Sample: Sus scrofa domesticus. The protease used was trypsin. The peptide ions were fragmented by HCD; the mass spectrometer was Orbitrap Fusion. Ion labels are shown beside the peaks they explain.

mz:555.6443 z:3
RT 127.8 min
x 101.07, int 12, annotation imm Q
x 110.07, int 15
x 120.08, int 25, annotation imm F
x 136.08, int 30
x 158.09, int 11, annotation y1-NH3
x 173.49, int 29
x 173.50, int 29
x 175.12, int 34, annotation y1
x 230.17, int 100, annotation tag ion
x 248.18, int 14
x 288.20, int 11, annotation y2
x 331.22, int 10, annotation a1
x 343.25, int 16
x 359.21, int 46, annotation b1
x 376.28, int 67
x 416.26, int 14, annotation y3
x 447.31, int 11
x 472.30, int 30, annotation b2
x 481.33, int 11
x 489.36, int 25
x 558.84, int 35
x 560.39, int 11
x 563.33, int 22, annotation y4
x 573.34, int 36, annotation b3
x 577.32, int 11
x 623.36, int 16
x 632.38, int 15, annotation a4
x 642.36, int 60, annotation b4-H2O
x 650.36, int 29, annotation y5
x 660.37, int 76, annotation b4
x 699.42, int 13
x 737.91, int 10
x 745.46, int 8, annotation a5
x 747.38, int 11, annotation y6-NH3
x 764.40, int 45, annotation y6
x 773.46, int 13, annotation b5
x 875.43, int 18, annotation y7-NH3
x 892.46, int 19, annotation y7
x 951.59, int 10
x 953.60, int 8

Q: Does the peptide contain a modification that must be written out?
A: Yes, this peptide carries a TMT 6/10/11-plex tag on the N-terminus.

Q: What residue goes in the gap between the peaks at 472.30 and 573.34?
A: The gap is 101.04, which matches threonine (T), residue mass 101.05.

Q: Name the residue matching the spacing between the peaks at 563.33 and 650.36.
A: They sit 87.03 apart, and that matches serine (S) (residue mass 87.03).

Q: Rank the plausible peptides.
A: (tmt)-EITSLQNSFQLR
Estimated confidence: 0.99

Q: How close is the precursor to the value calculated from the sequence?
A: The expected m/z is 555.6438, making the error +0.9 ppm.

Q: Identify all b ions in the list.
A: b1, b2, b3, b4 and b5.